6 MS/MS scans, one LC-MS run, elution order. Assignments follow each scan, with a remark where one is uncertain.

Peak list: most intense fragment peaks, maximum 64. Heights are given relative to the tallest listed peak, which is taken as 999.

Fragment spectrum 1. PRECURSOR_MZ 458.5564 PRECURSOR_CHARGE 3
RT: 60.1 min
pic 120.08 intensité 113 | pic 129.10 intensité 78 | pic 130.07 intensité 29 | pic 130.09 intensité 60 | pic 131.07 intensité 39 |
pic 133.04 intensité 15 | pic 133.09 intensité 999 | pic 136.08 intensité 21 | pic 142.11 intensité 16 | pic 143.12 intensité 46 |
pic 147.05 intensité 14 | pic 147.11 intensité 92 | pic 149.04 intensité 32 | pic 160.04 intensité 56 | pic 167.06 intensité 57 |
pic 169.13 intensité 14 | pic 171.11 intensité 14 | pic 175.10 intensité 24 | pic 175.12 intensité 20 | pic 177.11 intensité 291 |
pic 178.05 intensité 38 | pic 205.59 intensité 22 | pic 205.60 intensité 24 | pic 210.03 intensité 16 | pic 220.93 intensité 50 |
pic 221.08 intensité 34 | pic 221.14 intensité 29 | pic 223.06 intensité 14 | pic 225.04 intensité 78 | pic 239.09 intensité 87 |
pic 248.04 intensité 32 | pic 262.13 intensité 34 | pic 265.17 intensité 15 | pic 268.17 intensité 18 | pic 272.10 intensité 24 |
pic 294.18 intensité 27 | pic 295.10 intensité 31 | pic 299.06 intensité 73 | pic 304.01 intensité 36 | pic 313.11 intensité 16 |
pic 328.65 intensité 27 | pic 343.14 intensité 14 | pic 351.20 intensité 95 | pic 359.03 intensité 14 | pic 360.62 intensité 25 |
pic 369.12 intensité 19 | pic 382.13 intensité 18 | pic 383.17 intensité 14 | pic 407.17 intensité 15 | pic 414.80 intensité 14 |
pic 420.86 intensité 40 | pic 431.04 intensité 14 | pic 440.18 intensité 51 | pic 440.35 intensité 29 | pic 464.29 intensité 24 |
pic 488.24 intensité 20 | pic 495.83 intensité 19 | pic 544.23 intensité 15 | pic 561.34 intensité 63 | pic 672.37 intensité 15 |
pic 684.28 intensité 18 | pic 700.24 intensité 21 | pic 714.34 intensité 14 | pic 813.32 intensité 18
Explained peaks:
147.11 → y1 +K
700.24 → y5
813.32 → y6 +L
407.17 → y6^2
420.86 → y10^3
561.34 → b5
129.10 → y1-H2O
130.09 → y1-NH3
120.08 → immonium F
First choice: LFKTALEEEIK with an iron(III) ion in place of three protons (+52.911 Da); the site is not settled
P(correct): 40%

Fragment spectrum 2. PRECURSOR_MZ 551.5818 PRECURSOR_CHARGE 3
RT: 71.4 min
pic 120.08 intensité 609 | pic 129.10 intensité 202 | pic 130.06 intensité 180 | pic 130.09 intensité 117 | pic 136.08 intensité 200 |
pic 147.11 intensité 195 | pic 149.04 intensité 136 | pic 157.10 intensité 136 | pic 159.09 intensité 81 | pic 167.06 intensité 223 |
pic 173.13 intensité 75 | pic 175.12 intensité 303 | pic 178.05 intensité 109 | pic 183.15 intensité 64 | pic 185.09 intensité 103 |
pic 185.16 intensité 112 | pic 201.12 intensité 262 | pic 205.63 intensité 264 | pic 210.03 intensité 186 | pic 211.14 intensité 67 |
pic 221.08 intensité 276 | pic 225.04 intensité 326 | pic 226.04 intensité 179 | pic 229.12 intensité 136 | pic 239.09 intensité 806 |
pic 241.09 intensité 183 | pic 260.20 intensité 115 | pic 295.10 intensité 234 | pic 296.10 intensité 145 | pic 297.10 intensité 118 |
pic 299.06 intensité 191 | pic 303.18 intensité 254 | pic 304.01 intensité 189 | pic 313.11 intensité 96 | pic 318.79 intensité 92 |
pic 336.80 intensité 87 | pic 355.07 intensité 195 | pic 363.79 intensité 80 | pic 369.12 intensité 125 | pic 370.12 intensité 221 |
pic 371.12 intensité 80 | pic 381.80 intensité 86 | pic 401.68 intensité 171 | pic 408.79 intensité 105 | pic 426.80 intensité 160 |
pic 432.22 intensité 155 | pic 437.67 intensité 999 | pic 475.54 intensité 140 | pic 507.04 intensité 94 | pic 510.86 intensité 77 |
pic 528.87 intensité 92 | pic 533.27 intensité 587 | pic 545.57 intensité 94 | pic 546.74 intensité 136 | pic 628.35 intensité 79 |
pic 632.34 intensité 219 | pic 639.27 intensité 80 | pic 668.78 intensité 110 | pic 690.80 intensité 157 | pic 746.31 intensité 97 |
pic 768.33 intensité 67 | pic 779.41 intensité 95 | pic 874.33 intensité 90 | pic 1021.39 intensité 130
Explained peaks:
175.12 → y1 +R
303.18 → y3 +GA
432.22 → y4 +E
533.27 → y5 +T
632.34 → y6 +V
779.41 → y7 +F
639.27 → y11^2
475.54 → y12^3 +F
229.12 → b2 +VE
874.33 → b7
1021.39 → b8 +F
768.33 → y13-H2O^2
201.12 → a2
545.57 → prec-H2O^3
120.08 → immonium F
First choice: VEFTFPDFVTEGAR plus a calcium ion in place of two protons (+37.947 Da), site not determined
P(correct): 90%

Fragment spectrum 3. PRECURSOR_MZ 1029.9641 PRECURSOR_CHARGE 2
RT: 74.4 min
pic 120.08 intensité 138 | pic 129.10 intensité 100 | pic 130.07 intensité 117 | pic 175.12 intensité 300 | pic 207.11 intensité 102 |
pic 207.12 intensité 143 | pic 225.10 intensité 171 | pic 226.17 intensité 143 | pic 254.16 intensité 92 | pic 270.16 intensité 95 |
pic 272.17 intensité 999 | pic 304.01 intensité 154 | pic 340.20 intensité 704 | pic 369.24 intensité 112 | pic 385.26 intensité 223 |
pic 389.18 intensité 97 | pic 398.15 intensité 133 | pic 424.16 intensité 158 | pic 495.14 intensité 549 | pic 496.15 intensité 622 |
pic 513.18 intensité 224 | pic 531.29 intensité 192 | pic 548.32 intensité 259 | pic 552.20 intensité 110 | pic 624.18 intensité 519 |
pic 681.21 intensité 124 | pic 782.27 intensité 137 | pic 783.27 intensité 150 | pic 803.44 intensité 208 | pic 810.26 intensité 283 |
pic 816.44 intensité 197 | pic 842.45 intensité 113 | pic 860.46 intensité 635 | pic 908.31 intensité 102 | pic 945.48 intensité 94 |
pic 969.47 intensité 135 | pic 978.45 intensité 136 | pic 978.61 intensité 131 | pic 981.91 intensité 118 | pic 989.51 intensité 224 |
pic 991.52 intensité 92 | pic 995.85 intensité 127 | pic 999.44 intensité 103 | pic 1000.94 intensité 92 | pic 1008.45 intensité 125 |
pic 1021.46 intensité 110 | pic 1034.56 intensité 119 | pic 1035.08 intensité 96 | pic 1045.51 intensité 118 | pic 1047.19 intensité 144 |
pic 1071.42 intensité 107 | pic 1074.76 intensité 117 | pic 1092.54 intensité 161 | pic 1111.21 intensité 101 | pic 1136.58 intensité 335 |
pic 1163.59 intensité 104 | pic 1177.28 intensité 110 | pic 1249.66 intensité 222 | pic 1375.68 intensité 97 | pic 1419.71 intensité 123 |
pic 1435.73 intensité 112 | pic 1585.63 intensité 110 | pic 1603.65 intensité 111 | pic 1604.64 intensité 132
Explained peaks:
175.12 → y1 +R
272.17 → y2 +P
385.26 → y3 +I
548.32 → y4 +Y
803.44 → y7 +PGT
860.46 → y8 +G
989.51 → y9 +E
1136.58 → y10 +F
1249.66 → y11 +L
1435.73 → y12 +W
495.14 → b5
624.18 → b6 +E
810.26 → b7 +W
254.16 → y2-H2O
531.29 → y4-NH3
842.45 → y8-H2O
782.27 → a7
120.08 → immonium F
First choice: VVAGDEWLFEGPGTYIPR plus an iron(III) ion in place of three protons (+52.911 Da), site not determined
P(correct): 90%

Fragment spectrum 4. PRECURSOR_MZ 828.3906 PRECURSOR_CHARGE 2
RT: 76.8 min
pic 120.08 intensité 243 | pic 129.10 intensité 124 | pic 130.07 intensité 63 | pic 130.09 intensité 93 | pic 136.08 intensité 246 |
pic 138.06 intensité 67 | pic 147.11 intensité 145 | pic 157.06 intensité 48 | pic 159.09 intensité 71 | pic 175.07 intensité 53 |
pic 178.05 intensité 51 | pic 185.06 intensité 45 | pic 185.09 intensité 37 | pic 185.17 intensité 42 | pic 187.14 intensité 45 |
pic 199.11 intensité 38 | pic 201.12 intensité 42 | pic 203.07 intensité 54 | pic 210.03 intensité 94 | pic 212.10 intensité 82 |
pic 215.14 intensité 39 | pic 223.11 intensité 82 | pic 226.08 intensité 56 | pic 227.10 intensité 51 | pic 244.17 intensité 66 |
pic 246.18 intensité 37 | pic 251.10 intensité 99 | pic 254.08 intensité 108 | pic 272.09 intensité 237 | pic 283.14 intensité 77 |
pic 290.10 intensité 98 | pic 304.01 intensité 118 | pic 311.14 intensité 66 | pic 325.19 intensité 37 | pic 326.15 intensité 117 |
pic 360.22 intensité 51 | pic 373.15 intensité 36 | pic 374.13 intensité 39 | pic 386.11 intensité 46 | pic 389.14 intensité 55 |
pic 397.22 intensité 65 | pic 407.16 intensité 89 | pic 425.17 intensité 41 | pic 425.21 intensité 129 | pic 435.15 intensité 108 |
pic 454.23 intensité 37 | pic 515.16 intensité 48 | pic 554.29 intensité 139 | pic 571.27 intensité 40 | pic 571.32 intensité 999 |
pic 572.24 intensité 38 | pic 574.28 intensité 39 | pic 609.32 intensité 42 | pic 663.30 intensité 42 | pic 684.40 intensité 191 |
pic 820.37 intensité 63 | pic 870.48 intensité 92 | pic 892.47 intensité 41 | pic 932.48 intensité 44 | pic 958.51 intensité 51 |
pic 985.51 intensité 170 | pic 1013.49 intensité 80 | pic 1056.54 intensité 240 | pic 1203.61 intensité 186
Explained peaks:
147.11 → y1 +K
246.18 → y2 +V
360.22 → y3 +N
571.32 → y5 +PN
684.40 → y6 +L
870.48 → y7 +W
985.51 → y8 +D
1056.54 → y9 +A
1203.61 → y10 +F
203.07 → b2 +N(deam)S
290.10 → b3 +S
129.10 → y1-H2O
130.09 → y1-NH3
554.29 → y5-NH3
185.06 → b2-H2O
272.09 → b3-H2O
435.15 → b4-H2O
175.07 → a2
212.10 → int PN
223.11 → int SY-CO
251.10 → int SY
283.14 → int YF-CO
311.14 → int YF
325.19 → int LPN
326.15 → int PNN
373.15 → int ADW
425.21 → int PNNV
120.08 → immonium F
136.08 → immonium Y
159.09 → immonium W
First choice: N(deam)SSYFADWLPNNVK
P(correct): 98%
Mass error: +2.4 ppm
Cleavages seen: 11 of 13
Residues the ladder does not order: N1-S2, P10-N11

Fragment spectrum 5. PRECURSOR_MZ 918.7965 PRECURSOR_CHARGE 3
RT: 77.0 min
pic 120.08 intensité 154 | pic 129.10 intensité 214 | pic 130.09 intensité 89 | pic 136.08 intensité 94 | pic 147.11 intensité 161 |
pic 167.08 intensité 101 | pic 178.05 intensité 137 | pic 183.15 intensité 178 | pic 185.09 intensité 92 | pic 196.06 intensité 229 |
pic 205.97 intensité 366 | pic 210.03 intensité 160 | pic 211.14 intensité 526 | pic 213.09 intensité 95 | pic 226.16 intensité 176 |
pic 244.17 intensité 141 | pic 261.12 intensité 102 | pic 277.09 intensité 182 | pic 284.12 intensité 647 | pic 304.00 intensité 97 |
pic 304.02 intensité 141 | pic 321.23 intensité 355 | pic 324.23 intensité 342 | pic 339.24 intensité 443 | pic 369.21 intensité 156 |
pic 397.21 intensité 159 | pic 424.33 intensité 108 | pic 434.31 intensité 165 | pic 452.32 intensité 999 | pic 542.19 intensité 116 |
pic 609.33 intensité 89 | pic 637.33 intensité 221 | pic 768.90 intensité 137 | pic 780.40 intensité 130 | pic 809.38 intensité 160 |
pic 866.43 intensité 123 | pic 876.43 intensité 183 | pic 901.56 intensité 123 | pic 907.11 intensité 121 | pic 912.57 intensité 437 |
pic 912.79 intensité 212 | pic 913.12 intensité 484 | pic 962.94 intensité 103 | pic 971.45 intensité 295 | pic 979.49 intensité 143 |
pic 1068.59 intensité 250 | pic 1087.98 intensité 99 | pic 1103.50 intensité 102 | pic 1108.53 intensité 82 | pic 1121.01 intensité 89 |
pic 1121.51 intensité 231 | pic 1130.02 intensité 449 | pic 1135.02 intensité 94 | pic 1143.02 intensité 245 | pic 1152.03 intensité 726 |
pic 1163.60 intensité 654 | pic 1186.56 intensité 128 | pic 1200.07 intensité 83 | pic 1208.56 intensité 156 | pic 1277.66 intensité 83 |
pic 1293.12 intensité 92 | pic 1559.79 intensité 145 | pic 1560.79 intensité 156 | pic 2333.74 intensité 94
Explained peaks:
147.11 → y1 +K
637.33 → y6
809.38 → y8 +GD
979.49 → y10 +AV
1108.53 → y11 +E
971.45 → y20^2
1103.50 → y22^2 +YT
1152.03 → y23^2 +P
1208.56 → y24^2 +L
226.16 → b2 +KP
339.24 → b3 +L
452.32 → b4 +L
129.10 → y1-H2O
130.09 → y1-NH3
962.94 → y20-NH3^2
1143.02 → y23-H2O^2
1200.07 → y24-NH3^2
321.23 → b3-H2O
434.31 → b4-H2O
424.33 → a4
912.79 → prec-H2O^3
913.12 → prec-NH3^3
183.15 → int PL-CO
211.14 → int PL
261.12 → int PY
324.23 → int PLL
120.08 → immonium F
136.08 → immonium Y
First choice: KPLLPYTPGSDVAGVIEAVGDNASAFK + a calcium ion in place of two protons (+37.947 Da) (site open)
P(correct): 40%

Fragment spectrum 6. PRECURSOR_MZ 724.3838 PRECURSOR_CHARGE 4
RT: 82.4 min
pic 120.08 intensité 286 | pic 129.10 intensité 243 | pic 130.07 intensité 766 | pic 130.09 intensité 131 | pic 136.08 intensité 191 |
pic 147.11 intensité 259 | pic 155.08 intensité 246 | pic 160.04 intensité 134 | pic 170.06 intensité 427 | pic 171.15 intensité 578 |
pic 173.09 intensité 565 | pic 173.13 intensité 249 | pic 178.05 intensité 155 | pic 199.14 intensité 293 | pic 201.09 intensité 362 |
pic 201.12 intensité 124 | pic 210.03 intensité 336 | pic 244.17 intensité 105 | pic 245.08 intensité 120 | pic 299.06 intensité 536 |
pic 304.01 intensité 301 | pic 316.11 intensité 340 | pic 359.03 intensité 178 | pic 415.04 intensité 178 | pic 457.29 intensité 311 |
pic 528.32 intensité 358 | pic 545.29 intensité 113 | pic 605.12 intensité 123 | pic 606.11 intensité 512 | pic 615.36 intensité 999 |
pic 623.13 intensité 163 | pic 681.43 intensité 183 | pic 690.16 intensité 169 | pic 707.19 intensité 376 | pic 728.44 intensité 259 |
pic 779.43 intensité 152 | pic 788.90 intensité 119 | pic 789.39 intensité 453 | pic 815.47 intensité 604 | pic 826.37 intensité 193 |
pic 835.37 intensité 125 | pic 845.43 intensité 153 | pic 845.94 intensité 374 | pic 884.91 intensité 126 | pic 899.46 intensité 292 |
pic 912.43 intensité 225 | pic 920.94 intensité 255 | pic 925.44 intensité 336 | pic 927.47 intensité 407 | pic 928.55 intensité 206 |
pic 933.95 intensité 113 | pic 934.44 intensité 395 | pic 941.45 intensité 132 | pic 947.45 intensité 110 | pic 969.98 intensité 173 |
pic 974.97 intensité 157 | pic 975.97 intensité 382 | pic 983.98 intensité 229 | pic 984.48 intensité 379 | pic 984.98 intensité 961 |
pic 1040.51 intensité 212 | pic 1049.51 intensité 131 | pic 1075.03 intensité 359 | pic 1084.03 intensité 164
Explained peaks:
147.11 → y1 +K
244.17 → y2 +P
457.29 → y4 +GR
528.32 → y5 +A
615.36 → y6 +S
728.44 → y7 +L
815.47 → y8 +S
928.55 → y9 +L
899.46 → y25^3
199.14 → b2 +VV
129.10 → y1-H2O
130.09 → y1-NH3
171.15 → a2
120.08 → immonium F
First choice: VVFGPELVSLGPEEQFTVLSLSAGRPK, carrying a potassium ion in place of a proton (+37.956 Da) at an undetermined site
P(correct): 40%

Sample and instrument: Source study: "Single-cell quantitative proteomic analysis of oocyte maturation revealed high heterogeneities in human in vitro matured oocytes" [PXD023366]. Organism: Homo sapiens. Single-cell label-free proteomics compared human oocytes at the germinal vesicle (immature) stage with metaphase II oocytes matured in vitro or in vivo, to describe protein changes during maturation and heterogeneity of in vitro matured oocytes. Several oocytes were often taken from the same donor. Single oocytes lysed in RapiGest, reduced with DTT, alkylated with iodoacetamide, digested with trypsin, desalted on StageTips; label-free LC-MS/MS on a Q Exactive HF. Recorded for this sample: material: oocyte (single cell); time: metaphase II; treatment: in vitro maturation. Peptides were generated by digestion with trypsin. Acquisition: HCD on Q Exactive HF.